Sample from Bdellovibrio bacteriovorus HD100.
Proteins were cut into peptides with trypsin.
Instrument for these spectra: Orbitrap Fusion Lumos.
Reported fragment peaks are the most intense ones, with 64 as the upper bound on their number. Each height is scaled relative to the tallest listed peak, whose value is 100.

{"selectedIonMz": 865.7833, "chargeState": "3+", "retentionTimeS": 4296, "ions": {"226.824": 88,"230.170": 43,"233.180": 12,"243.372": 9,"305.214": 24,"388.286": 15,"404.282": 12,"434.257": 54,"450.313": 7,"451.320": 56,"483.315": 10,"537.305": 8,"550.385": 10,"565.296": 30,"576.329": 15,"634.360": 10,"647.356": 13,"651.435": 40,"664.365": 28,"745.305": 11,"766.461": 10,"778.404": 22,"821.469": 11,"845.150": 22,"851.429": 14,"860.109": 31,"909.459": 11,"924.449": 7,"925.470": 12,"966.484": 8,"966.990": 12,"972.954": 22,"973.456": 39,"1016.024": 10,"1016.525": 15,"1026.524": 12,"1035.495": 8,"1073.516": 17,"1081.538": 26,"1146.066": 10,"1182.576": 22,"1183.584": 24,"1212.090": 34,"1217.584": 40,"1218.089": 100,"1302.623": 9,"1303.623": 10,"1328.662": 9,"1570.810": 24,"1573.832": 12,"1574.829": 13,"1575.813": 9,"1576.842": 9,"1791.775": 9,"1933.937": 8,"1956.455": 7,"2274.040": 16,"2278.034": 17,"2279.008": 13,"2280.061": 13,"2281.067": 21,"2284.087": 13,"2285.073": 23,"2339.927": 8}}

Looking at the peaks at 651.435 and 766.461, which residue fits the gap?
A gap of 115.026 fits aspartate (D), residue mass 115.027.

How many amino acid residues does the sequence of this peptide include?
Number of residues: 16.

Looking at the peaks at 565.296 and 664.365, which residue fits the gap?
The separation is 99.069, consistent with valine (V) at residue mass 99.068.

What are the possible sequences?
#1 (+304.21)-EMVNFTFEQNREDSLK(+304.21) [confident, 99%]

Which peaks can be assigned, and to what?
mz,ion
305.214,intact tag
434.257,b(1)
451.320,y(1)
537.305,a(2)
565.296,b(2)
647.356,y(8)++
651.435,y(3)
664.365,b(3)
766.461,y(4)
778.404,b(4)
860.109,precursor-NH3+++
909.459,y(12)++
925.470,b(5)
966.484,y(13)++
966.990,y(13)++ isotope
972.954,b(13)++
973.456,b(13)++ isotope
1016.024,y(14)++
1016.525,y(14)++ isotope
1026.524,b(6)
1081.538,y(15)++
1302.623,b(8)
1303.623,b(8) isotope